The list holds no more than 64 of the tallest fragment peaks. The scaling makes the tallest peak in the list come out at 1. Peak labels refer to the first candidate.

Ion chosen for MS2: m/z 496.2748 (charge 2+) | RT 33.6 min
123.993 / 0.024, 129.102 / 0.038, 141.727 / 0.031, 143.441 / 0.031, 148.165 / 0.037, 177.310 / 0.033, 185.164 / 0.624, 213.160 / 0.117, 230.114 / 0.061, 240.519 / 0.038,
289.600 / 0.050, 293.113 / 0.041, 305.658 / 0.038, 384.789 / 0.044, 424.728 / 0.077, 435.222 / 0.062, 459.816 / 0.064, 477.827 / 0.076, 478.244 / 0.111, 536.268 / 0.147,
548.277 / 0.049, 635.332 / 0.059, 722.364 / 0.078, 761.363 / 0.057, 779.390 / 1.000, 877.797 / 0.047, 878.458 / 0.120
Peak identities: 435.222 = y(4); 536.268 = y(5) +T; 635.332 = y(6) +V; 722.364 = y(7) +S; 779.390 = y(8) +G; 878.458 = y(9) +V; 213.160 = b(2) +LV; 129.102 = y(1)-H2O; 185.164 = a(2)
ID: LVGSVTNSSK
Match probability: 0.99
Mass error: +0.5 ppm
Intensity explained: 71%
Cleavages seen: 6 of 9
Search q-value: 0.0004
Observed mass: 990.535 Da

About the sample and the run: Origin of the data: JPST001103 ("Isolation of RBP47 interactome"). Source species: Arabidopsis thaliana. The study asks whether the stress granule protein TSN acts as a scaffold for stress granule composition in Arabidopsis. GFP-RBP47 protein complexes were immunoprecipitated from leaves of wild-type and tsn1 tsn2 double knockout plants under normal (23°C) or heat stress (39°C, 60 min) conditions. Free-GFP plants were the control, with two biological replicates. The sample: material: leaf; extract: anti-GFP immunoprecipitate, on-bead tryptic digest. Proteolysis: trypsin. Measured on LTQ Orbitrap.